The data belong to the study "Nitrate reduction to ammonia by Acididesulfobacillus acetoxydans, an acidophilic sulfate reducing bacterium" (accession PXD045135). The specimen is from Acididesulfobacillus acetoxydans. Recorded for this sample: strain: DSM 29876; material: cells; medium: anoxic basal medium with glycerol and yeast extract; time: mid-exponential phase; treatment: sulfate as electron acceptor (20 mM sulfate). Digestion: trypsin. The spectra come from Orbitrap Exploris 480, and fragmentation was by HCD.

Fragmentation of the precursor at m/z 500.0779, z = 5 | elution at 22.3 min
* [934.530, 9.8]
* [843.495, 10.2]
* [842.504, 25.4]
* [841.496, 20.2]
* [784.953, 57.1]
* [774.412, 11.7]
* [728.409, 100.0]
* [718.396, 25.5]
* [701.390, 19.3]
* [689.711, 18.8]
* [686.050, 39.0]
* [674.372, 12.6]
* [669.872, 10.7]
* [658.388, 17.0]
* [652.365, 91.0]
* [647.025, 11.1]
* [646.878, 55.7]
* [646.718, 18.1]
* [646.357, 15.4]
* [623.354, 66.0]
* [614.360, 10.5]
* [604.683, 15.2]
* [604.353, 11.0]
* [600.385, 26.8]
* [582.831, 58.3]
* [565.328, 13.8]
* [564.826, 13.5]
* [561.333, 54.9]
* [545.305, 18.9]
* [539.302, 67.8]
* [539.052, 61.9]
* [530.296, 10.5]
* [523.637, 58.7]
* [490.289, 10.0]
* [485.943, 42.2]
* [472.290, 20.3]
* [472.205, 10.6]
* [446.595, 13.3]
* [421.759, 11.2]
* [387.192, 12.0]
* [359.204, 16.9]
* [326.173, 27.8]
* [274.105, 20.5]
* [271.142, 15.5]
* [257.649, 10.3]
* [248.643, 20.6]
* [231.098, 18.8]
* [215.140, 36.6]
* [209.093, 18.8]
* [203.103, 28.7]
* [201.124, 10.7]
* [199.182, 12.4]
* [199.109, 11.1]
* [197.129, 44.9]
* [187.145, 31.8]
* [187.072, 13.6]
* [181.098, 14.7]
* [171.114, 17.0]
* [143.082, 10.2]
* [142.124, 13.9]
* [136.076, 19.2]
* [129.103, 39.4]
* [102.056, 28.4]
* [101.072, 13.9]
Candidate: LTEPTSGEIIYKGQHLEKLSPR
Confidence: firm
Molecular formula: C111H182N30O35 | Calculated monoisotopic mass: 2495.3384 Da | Error: +5.9 ppm | Bonds covered: 16 of 21
Explained peaks:
* [934.530, 9.8] y16 2+
* [843.495, 10.2] ?
* [842.504, 25.4] ?
* [841.496, 20.2] y14 2+
* [784.953, 57.1] y13 2+
* [774.412, 11.7] ?
* [728.409, 100.0] y12 2+
* [718.396, 25.5] y19 3+
* [701.390, 19.3] ?
* [689.711, 18.8] ?
* [686.050, 39.0] y18 3+
* [674.372, 12.6] ?
* [669.872, 10.7] ?
* [658.388, 17.0] ?
* [652.365, 91.0] y17 3+
* [647.025, 11.1] ?
* [646.878, 55.7] y11 2+
* [646.718, 18.1] ?
* [646.357, 15.4] ?
* [623.354, 66.0] y16 3+
* [614.360, 10.5] ?
* [604.683, 15.2] y15 3+ M+1
* [604.353, 11.0] y15 3+
* [600.385, 26.8] y5
* [582.831, 58.3] y10 2+
* [565.328, 13.8] ?
* [564.826, 13.5] ?
* [561.333, 54.9] y14 3+
* [545.305, 18.9] ?
* [539.302, 67.8] ?
* [539.052, 61.9] ?
* [530.296, 10.5] ?
* [523.637, 58.7] y13 3+
* [490.289, 10.0] y8 2+
* [485.943, 42.2] y12 3+
* [472.290, 20.3] y4
* [472.205, 10.6] int PTSGE
* [446.595, 13.3] ?
* [421.759, 11.2] y7 2+
* [387.192, 12.0] int SGEI
* [359.204, 16.9] y3
* [326.173, 27.8] b3-H2O
* [274.105, 20.5] int SGE
* [271.142, 15.5] ?
* [257.649, 10.3] ?
* [248.643, 20.6] ?
* [231.098, 18.8] int TE
* [215.140, 36.6] b2
* [209.093, 18.8] ?
* [203.103, 28.7] int TE-CO
* [201.124, 10.7] int LS
* [199.182, 12.4] ?
* [199.109, 11.1] int PT
* [197.129, 44.9] b2-H2O
* [187.145, 31.8] a2
* [187.072, 13.6] int GE
* [181.098, 14.7] int PT-H2O
* [171.114, 17.0] int PT-CO
* [143.082, 10.2] ?
* [142.124, 13.9] ?
* [136.076, 19.2] Y immonium
* [129.103, 39.4] ?
* [102.056, 28.4] E immonium
* [101.072, 13.9] Q immonium